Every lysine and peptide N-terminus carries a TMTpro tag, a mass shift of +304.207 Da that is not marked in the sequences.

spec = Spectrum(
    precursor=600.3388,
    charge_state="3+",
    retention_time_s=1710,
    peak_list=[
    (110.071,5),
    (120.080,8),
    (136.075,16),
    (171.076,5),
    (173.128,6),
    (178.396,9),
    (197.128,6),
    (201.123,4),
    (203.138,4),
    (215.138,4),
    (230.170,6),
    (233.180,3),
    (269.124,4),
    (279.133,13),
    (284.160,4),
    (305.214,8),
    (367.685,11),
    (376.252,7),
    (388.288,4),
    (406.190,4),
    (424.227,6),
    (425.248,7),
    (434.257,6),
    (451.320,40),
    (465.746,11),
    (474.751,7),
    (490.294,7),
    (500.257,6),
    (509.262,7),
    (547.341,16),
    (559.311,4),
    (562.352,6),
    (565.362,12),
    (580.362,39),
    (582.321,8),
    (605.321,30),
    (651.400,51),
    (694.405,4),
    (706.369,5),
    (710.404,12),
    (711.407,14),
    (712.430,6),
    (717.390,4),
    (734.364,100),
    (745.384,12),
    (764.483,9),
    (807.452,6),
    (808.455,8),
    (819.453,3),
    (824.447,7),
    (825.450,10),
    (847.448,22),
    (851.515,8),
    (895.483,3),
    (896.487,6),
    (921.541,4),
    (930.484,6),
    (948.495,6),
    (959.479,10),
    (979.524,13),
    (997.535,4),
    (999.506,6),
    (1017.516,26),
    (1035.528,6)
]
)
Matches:
1) ANDELTSLAEK	high
PTMs: only the fixed ones
Theoretical neutral mass: 1797.9969 Da
Backbone bonds with an ion: 10 of 10
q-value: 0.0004
Source protein: ATP-dependent rRNA helicase RRP3 (RRP3, P38712)
Location: 12-22
Residues the ladder does not order: none
Fragment matches: [(451.32, "y1+ +K"), (580.36, "y2+ +E"), (651.40, "y3+ +A"), (764.48, "y4+ +L"), (851.52, "y5+ +S"), (376.25, "b1+ +A"), (490.29, "b2+ +N"), (605.32, "b3+ +D"), (734.36, "b4+ +E"), (847.45, "b5+ +L"), (948.50, "b6+ +T"), (1035.53, "b7+ +S"), (562.35, "y2-H2O+"), (930.48, "b6-H2O+"), (1017.52, "b7-H2O+"), (706.37, "a4+"), (819.45, "a5+"), (173.13, "internal-SL-CO"), (197.13, "internal-LT-H2O"), (201.12, "internal-SL"), (215.14, "internal-LT"), (305.21, "tag ion")]

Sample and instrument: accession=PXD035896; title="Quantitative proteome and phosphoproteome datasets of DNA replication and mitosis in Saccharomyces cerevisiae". Source species: Saccharomyces cerevisiae. The protease used was trypsin. The data were collected using HCD fragmentation.